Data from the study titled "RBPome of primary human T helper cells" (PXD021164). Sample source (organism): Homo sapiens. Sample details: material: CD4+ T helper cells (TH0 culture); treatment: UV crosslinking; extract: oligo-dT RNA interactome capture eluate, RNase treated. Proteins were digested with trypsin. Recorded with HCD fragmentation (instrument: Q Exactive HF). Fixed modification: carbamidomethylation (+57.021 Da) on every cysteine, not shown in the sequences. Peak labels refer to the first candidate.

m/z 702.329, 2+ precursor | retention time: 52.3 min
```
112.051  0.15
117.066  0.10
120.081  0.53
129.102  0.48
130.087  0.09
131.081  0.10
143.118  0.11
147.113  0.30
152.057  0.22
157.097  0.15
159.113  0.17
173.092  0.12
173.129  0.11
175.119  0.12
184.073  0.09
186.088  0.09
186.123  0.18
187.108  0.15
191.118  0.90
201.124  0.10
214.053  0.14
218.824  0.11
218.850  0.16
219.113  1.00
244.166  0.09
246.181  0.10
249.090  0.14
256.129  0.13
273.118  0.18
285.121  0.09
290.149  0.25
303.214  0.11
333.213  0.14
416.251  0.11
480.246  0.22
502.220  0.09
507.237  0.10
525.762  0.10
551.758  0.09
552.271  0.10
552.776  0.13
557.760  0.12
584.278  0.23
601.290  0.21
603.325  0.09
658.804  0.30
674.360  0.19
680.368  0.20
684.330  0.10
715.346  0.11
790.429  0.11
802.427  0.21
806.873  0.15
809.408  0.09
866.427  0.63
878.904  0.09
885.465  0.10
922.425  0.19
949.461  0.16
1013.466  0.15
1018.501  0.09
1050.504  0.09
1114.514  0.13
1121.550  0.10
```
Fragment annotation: y1 = 147.11, y2 = 246.18, y3 = 333.21, y4 = 480.25, y6 = 680.37, y7 = 809.41, y8 = 866.43, y9 = 1013.47, y9 2+ = 507.24, y10 = 1114.51, y10 2+ = 557.76, b2 = 219.11, b3 = 290.15, y1-H2O = 129.10, y1-NH3 = 130.09, y4-CH4SO = 416.25, y8-CH4SO = 802.43, y9-CH4SO = 949.46, y10-CH4SO 2+ = 525.76, y11-CH4SO = 1121.55, y11-H2O 2+ = 584.28, a2 = 191.12, SV-CO internal = 159.11, AT internal = 173.09, TV-CO internal = 173.13, SV internal = 187.11, TV internal = 201.12, TM[Oxidation] internal = 249.09, immonium F = 120.08
What it could be:
#1 AFATM[Oxidation]GETVM[Oxidation]SVK	0.99
Matched intensity: 61%
Cleavages seen: 10 of 12
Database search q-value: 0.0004
Species: Homo sapiens
Precursor neutral mass: 1402.643 Da